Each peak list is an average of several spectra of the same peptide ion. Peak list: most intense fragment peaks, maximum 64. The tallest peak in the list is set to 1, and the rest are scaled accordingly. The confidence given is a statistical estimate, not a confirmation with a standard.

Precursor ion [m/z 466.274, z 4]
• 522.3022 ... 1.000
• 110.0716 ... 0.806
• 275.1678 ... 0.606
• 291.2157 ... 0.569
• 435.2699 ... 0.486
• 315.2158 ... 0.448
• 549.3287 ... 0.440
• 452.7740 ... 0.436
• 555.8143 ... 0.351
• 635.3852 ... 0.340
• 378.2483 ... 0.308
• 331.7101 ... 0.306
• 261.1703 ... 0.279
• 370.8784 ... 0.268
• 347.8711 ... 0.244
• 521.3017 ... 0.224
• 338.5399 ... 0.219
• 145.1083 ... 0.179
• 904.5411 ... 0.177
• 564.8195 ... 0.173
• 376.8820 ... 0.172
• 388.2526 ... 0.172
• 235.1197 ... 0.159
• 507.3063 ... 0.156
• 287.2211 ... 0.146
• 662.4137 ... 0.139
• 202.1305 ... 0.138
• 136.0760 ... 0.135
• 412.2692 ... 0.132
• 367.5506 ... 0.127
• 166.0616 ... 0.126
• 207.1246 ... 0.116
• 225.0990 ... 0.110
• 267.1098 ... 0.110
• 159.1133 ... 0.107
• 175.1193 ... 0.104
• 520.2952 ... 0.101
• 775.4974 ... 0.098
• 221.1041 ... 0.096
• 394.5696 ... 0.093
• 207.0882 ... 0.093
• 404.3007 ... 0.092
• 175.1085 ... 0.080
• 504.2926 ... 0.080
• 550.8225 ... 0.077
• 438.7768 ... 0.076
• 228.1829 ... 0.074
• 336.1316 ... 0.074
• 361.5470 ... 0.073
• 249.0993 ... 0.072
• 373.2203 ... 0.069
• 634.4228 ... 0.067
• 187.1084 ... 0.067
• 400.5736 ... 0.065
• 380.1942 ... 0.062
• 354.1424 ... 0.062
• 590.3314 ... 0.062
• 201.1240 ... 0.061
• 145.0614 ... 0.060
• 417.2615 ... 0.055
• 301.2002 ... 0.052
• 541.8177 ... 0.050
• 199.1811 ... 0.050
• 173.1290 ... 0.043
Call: (+144.10)-GIPHILEHSVLSGSK(+144.10)
ID confidence: high, 99%
Could also be: none close
Mods: an iTRAQ 4-plex tag on the N-terminus and an iTRAQ 4-plex tag on K15
Molecular formula: C78[13C]6H140N22[15N]2O23
Calculated mass: 1861.0665 Da
Share of listed intensity explained: 79%
Cleavages seen: 14 of 14
Species: Plasmodium falciparum
Stretches of unproven order: none
Fragment ions:
• 522.3022 ... 1.000 y_4
• 110.0716 ... 0.806 imm H
• 275.1678 ... 0.606 b_4^2
• 291.2157 ... 0.569 y_1
• 435.2699 ... 0.486 y_3
• 315.2158 ... 0.448 b_2
• 549.3287 ... 0.440 b_4
• 452.7740 ... 0.436 b_7^2
• 555.8143 ... 0.351 b_9-18^2
• 635.3852 ... 0.340 y_5
• 378.2483 ... 0.308 y_2
• 331.7101 ... 0.306 b_5^2
• 261.1703 ... 0.279 none
• 370.8784 ... 0.268 none
• 347.8711 ... 0.244 b_8^3
• 521.3017 ... 0.224 b_8^2
• 338.5399 ... 0.219 none
• 145.1083 ... 0.179 cleaved tag
• 904.5411 ... 0.177 b_7
• 564.8195 ... 0.173 b_9^2
• 376.8820 ... 0.172 b_9^3
• 388.2526 ... 0.172 b_6^2
• 235.1197 ... 0.159 int PH
• 507.3063 ... 0.156 none
• 287.2211 ... 0.146 a_2
• 662.4137 ... 0.139 b_5
• 202.1305 ... 0.138 b_1
• 136.0760 ... 0.135 none
• 412.2692 ... 0.132 b_3
• 367.5506 ... 0.127 none
• 166.0616 ... 0.126 none
• 207.1246 ... 0.116 int PH-28
• 225.0990 ... 0.110 int HS
• 267.1098 ... 0.110 int EH
• 159.1133 ... 0.107 int SV-28
• 175.1193 ... 0.104 none
• 520.2952 ... 0.101 none
• 775.4974 ... 0.098 b_6
• 221.1041 ... 0.096 none
• 394.5696 ... 0.093 none
• 207.0882 ... 0.093 int HS-18
• 404.3007 ... 0.092 none
• 175.1085 ... 0.080 none
• 504.2926 ... 0.080 y_4-18
• 550.8225 ... 0.077 none
• 438.7768 ... 0.076 none
• 228.1829 ... 0.074 none
• 336.1316 ... 0.074 int EHS-18
• 361.5470 ... 0.073 none
• 249.0993 ... 0.072 int EH-18
• 373.2203 ... 0.069 none
• 634.4228 ... 0.067 a_5
• 187.1084 ... 0.067 int SV
• 400.5736 ... 0.065 none
• 380.1942 ... 0.062 int LEH
• 354.1424 ... 0.062 int EHS
• 590.3314 ... 0.062 int PHILE
• 201.1240 ... 0.061 int LS
• 145.0614 ... 0.060 int SG
• 417.2615 ... 0.055 y_3-18
• 301.2002 ... 0.052 none
• 541.8177 ... 0.050 none
• 199.1811 ... 0.050 none
• 173.1290 ... 0.043 int LS-28

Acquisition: The sample originates from Plasmodium falciparum. Fragmentation by HCD.